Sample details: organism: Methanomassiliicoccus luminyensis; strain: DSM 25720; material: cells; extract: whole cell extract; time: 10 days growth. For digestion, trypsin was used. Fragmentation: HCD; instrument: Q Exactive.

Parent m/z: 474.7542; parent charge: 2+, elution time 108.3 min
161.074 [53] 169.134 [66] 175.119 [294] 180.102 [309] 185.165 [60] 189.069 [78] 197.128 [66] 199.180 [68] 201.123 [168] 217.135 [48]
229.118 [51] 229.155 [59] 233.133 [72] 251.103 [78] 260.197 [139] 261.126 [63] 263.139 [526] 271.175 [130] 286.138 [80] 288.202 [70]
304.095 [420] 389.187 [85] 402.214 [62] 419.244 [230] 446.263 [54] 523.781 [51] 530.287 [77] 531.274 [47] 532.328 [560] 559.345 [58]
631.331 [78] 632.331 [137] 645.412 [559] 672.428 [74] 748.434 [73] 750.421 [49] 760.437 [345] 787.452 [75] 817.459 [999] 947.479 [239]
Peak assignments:
| m/z | ion |
|---|---|
| 817.459 | y7+ |
| 532.328 | y4+ |
| 645.412 | y5+ |
| 304.095 | b3+ |
| 760.437 | y6+ |
| 175.119 | y1+ |
| 419.244 | y3+ |
| 201.123 | int(DI-CO) |
| 271.175 | y2-NH3+ |
| 286.138 | int(GDI) |
| 189.069 | b2+ |
| 288.202 | y2+ |
| 402.214 | y3-NH3+ |
| 161.074 | a2+ |
| 229.118 | int(DI) |
Proposed sequence: MGDILMLR 99%
Error: +0.6 ppm; Bond coverage: 7 of 7; From protein: Small ribosomal subunit protein eS28 (rps28e, R9T8F8); Location: 50-57; Neutral mass: 947.494 Da; Order not shown by the fragments: none